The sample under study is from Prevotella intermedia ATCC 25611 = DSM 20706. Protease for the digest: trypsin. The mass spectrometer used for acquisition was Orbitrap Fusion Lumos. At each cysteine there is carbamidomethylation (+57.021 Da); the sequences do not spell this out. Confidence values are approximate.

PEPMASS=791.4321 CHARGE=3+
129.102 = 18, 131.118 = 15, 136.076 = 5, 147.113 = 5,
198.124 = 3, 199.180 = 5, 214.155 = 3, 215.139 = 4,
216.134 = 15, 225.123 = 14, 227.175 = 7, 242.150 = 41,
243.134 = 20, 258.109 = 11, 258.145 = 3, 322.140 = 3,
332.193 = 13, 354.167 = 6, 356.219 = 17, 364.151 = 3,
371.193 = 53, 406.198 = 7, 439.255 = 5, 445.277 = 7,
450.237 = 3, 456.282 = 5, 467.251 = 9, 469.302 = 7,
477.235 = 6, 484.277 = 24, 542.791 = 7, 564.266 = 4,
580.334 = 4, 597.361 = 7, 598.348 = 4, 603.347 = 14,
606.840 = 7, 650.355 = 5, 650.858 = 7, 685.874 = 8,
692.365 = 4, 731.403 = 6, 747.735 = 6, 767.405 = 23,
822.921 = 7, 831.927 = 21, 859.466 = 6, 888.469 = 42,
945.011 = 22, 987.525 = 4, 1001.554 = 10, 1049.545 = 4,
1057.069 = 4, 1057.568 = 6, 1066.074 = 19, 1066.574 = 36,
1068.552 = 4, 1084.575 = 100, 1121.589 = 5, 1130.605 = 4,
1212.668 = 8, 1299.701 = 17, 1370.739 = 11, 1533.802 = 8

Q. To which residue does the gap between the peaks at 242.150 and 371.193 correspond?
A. Here the gap is 129.043, a match for glutamate (E) with its residue mass of 129.043.

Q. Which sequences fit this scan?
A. IQELILEYASKPQQQGTLGQK (0.99)

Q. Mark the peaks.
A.
147.113	y1+
332.193	y3+
445.277	y4+
603.347	y6+
731.403	y7+
859.466	y8+
987.525	y9+
1084.575	y10+
542.791	y10++
1212.668	y11+
606.840	y11++
1299.701	y12+
650.355	y12++
1370.739	y13+
685.874	y13++
1533.802	y14+
767.405	y14++
831.927	y15++
888.469	y16++
945.011	y17++
1001.554	y18++
1066.074	y19++
242.150	b2+
371.193	b3+
484.277	b4+
597.361	b5+
129.102	y1-H2O+
258.145	y2-NH3+
1066.574	y10-H2O+
822.921	y15-H2O++
1057.069	y19-H2O++
1057.568	y19-NH3++
1121.589	y20-NH3++
225.123	b2-NH3+
354.167	b3-NH3+
467.251	b4-NH3+
580.334	b5-NH3+
214.155	a2+
456.282	a4+
198.124	int SK-H2O
199.180	int LI-CO
215.139	int TL
216.134	int SK
227.175	int LI
243.134	int EL
258.109	int QE
322.140	int YAS
356.219	int ELI
364.151	int EYA
406.198	int LEY
450.237	int YASK
469.302	int ELIL
477.235	int LEYA
136.076	Y immonium
650.858	y12++ iso1